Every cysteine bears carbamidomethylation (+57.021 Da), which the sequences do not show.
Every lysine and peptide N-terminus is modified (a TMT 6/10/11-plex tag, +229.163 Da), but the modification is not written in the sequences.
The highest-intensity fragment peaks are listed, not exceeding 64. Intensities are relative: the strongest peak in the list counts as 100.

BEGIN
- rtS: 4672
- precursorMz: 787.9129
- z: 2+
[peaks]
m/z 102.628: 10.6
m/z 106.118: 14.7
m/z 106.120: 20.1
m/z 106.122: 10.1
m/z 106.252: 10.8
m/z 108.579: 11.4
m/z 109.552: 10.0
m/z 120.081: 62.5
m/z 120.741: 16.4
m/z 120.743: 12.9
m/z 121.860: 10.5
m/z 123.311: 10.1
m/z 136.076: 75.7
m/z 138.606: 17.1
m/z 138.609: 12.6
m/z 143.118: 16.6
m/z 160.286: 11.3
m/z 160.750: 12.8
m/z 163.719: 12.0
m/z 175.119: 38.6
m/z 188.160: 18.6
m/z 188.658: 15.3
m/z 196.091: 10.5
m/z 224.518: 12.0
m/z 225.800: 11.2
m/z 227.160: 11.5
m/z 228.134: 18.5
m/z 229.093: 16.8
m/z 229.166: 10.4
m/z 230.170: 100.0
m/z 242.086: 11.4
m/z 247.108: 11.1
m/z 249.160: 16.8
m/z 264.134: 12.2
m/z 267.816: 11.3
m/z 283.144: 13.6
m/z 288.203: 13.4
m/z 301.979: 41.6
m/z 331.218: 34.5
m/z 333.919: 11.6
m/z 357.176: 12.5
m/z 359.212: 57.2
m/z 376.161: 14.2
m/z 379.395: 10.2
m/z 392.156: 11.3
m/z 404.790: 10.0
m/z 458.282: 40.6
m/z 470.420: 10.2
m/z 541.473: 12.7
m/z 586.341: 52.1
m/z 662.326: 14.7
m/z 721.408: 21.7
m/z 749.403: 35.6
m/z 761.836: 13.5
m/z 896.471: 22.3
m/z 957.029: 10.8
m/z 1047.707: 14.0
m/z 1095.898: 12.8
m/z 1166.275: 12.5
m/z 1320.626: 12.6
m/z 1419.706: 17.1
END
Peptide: EVQYFNNYLR
ID confidence: very high, 99%
Modifications: only the fixed ones
Calculated monoisotopic mass: 1573.8092 Da
Precursor mass error: +1.3 ppm
Bonds covered: 7 of 9
Interpreted peaks:
120.081 → imm F
136.076 → imm Y
175.119 → y1
230.170 → cleaved tag
288.203 → y2
331.218 → a1
359.212 → b1
376.161 → int FNN
392.156 → int NNY
458.282 → b2
586.341 → b3
662.326 → y5-NH3
721.408 → a4
749.403 → b4
896.471 → b5

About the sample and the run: The sample derives from Drosophila melanogaster. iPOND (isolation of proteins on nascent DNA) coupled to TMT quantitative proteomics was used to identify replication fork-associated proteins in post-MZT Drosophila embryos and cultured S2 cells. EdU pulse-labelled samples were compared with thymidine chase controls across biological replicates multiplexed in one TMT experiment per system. Enzymatic digestion was performed using trypsin. These are HCD spectra.